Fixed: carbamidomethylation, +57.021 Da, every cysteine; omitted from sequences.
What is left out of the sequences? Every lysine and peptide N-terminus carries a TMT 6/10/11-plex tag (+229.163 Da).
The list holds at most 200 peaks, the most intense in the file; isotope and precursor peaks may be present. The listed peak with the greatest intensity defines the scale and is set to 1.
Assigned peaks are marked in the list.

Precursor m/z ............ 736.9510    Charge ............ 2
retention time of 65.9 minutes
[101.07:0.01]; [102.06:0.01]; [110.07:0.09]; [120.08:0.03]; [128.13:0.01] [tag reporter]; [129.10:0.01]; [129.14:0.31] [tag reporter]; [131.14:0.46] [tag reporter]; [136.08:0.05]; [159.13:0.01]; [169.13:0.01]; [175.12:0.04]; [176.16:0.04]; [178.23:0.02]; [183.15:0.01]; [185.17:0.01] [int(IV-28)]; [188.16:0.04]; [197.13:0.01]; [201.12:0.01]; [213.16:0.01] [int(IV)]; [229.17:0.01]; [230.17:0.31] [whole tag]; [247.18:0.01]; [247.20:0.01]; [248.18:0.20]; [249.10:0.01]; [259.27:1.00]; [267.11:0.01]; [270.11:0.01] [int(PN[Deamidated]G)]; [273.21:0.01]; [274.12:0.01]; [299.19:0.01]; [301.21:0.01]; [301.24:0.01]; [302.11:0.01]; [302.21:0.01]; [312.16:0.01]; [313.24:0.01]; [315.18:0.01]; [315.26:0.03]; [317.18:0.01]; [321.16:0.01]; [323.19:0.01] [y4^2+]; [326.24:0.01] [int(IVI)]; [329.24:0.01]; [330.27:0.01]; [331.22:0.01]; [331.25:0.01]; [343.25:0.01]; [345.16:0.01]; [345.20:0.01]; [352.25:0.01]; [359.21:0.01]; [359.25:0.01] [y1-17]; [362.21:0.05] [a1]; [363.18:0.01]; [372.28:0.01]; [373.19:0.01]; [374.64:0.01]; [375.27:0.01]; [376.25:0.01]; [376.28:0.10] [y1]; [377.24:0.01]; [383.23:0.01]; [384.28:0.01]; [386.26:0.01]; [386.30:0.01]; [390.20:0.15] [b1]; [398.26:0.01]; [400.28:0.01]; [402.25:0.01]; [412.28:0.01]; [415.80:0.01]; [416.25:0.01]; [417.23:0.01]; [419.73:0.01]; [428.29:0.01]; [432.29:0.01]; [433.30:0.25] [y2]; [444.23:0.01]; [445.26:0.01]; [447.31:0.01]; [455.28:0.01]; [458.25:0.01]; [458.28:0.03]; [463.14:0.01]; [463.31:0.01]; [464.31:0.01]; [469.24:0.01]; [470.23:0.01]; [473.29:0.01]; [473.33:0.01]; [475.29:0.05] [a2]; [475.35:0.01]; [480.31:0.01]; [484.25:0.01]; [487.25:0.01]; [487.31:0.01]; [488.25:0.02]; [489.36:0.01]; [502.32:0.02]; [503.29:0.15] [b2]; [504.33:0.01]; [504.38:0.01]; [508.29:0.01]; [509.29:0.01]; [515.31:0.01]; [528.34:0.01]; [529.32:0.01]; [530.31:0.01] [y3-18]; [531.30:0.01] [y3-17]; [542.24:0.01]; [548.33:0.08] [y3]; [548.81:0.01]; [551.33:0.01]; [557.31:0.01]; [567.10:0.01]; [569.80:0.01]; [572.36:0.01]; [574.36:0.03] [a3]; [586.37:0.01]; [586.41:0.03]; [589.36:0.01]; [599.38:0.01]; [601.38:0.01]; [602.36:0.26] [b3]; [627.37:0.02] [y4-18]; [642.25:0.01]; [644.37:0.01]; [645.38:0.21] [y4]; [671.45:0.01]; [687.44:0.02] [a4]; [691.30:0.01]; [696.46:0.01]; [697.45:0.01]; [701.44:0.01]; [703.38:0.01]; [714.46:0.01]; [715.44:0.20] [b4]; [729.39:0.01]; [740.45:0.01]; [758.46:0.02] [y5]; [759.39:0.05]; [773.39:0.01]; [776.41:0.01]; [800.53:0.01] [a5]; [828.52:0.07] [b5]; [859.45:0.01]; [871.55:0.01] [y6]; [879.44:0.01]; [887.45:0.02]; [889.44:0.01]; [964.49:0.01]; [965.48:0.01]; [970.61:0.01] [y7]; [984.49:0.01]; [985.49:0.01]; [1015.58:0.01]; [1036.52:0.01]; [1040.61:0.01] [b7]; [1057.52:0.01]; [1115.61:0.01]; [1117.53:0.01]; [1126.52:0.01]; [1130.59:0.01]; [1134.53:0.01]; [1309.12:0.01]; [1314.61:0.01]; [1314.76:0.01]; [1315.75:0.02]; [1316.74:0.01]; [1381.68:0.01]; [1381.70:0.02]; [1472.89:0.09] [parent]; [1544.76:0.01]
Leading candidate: CIVIIPN[Deamidated]GK (0.99)
Formula: C61[13C]8H119N13[15N]2O17S
Monoisotopic mass: 1471.8838 Da
Precursor mass error: +2.5 ppm

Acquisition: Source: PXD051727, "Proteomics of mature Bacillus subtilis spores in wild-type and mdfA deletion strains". The sample was sourced from Bacillus subtilis PY79. Sample details: strain: PY79; material: mature spores; extract: high pH reversed-phase peptide fraction; fraction: 5. The protease here was trypsin. Spectrometer: Orbitrap Fusion.